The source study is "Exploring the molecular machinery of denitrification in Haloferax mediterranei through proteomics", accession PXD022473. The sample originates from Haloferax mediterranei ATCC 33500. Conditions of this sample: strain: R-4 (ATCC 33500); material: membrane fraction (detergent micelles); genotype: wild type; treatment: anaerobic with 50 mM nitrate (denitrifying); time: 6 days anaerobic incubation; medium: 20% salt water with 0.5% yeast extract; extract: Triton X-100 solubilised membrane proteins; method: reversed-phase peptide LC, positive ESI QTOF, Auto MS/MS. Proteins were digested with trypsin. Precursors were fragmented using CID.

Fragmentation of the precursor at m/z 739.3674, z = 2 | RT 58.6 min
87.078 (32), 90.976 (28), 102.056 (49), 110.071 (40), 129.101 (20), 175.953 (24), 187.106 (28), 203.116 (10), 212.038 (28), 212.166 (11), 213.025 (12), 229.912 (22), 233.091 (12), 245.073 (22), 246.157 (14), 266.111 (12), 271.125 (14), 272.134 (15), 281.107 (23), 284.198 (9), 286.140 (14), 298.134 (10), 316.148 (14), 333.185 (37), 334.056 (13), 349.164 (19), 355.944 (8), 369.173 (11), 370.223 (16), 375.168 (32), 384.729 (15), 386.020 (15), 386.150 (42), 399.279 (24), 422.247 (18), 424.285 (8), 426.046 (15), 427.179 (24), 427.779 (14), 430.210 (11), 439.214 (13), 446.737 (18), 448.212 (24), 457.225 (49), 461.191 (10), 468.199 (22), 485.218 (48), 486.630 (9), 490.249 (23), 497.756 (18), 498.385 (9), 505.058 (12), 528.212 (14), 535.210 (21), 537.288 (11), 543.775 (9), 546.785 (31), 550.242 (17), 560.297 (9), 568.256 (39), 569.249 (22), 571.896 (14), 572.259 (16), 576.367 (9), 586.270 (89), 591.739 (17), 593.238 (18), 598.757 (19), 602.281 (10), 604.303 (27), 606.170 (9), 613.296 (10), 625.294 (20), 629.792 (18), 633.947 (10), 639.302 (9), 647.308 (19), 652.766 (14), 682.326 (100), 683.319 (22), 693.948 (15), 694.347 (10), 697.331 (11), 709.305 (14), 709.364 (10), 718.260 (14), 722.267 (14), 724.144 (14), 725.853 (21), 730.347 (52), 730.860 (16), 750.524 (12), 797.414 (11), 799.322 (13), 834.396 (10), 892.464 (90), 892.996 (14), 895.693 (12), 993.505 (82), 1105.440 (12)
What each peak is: 333.19 y3 +GTR, 448.21 y4 +D, 682.33 y6 +PH, 892.46 y8 +PI, 446.74 y8^2, 993.51 y9 +T, 546.79 y10^2 +V, 604.30 y11^2 +D, 271.13 b2 +(fo)-IE, 386.15 b3 +D, 485.22 b4 +V, 586.27 b5 +T, 683.32 b6 +P, 430.21 y4-H2O, 568.26 b5-H2O, 457.23 a4, 730.35 precursor-H2O^2, 730.86 precursor-NH3^2, 316.15 internal DVT, 110.07 H immonium
Shortlist:
1. (fo)-IEDVTPIPHDGTR 90%
Mods: formylation on the N-terminus
Elemental formula: C63H100N18O23
Monoisotopic mass: 1476.7209 Da
Precursor mass error: -0.4 ppm
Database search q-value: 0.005
Neutral mass: 1476.720 Da